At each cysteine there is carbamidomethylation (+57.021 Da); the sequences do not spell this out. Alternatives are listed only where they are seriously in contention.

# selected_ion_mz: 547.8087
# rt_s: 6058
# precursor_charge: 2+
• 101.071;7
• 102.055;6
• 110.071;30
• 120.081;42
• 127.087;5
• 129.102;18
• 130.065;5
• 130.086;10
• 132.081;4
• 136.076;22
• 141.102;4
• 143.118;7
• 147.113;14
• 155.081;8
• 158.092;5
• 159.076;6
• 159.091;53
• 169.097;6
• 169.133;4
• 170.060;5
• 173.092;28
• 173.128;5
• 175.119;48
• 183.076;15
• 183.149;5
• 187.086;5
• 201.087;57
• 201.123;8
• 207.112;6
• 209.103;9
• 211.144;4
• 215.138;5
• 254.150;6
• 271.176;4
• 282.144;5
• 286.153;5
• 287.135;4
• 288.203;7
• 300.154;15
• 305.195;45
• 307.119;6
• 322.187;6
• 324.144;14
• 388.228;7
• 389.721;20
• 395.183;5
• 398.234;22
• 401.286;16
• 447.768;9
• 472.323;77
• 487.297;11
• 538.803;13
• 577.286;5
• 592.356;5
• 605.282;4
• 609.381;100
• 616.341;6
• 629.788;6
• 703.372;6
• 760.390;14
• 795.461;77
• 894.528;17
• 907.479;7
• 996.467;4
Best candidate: no peptide assigned

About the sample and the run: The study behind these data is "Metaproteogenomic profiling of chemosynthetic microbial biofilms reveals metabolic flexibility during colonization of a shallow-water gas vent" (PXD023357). Proteolysis was carried out with trypsin.